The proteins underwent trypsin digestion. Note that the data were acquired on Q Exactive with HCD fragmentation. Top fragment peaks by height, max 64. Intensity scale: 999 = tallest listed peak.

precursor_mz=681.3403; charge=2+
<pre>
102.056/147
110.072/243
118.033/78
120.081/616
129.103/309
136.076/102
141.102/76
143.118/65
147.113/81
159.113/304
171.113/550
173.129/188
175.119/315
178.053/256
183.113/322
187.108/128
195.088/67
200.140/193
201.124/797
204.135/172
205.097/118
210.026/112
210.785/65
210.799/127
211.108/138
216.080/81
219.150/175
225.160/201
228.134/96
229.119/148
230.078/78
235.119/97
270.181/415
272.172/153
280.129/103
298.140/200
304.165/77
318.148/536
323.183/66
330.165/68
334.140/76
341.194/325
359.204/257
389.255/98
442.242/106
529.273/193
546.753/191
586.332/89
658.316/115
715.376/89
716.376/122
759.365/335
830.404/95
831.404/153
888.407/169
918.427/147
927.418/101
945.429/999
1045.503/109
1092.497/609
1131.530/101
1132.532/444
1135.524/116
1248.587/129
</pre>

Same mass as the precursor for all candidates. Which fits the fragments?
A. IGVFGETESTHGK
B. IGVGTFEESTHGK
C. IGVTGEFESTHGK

A. Totals of matched b and y ions: 14 for A, 11 for B and 11 for C.

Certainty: high, 99%
Assigned peaks:
m/z 147.113: y1
m/z 204.135: y2
m/z 341.194: y3
m/z 442.242: y4
m/z 529.273: y5
m/z 658.316: y6
m/z 759.365: y7
m/z 888.407: y8
m/z 945.429: y9
m/z 1092.497: y10
m/z 546.753: y10^2
m/z 1248.587: y12
m/z 171.113: b2
m/z 270.181: b3
m/z 129.103: y1-H2O
m/z 187.108: y2-NH3
m/z 323.183: y3-H2O
m/z 927.418: y9-H2O
m/z 143.118: a2
m/z 195.088: internal HG
m/z 205.097: internal FG
m/z 304.165: internal GVF
m/z 334.140: internal FGE
m/z 102.056: immonium E
m/z 110.072: immonium H
m/z 120.081: immonium F